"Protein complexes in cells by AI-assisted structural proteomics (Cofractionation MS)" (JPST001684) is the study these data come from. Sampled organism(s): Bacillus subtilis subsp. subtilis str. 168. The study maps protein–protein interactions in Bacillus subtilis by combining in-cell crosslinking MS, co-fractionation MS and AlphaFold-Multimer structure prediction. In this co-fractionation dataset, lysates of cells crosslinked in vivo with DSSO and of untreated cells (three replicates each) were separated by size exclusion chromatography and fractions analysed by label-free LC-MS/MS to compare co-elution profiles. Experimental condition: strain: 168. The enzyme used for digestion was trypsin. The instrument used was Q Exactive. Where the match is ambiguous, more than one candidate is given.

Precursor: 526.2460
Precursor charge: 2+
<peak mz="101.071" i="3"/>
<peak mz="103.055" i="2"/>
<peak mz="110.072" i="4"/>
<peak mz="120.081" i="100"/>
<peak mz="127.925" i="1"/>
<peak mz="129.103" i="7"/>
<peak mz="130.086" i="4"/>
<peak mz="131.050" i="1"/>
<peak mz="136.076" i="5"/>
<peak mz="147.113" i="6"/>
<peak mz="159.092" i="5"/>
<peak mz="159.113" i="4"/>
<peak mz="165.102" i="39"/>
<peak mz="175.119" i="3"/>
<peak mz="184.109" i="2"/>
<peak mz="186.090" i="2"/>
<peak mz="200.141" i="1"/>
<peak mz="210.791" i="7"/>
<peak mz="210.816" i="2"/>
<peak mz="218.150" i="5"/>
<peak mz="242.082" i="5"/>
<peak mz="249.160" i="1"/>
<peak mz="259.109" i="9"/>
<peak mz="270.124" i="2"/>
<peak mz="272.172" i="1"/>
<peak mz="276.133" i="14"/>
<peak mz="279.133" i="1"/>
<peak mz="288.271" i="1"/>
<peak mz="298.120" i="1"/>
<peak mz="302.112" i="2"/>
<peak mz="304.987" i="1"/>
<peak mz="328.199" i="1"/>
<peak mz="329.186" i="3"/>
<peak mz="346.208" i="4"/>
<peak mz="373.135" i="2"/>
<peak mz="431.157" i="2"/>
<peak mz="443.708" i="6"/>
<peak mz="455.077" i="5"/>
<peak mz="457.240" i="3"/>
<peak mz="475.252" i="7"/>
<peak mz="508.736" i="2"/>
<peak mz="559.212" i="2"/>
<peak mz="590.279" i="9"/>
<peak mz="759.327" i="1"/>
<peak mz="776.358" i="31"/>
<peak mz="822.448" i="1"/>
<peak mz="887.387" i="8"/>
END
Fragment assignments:
147.113	y1 +K
218.150	y2 +A
346.208	y3 +Q
475.252	y4 +E
590.279	y5 +D
776.358	y6 +W
276.133	b2 +FQ
129.103	y1-H2O
130.086	y1-NH3
200.141	y2-H2O
328.199	y3-H2O
329.186	y3-NH3
457.240	y4-H2O
759.327	y6-NH3
887.387	y7-NH3
443.708	y7-H2O++
259.109	b2-NH3
302.112	internal WD
373.135	internal DEQ
431.157	internal WDE
559.212	internal QWDE
101.071	imm(Q)
120.081	imm(F)
159.092	imm(W)
Putative IDs:
1) FQWDEQAK 99%
Modified residues: none; Calculated monoisotopic mass: 1050.4771 Da; Mass error: +0.4 ppm; Bond coverage: 6 of 7; Protein: Aerobic glycerol-3-phosphate dehydrogenase (glpD, P18158); Location: 528-535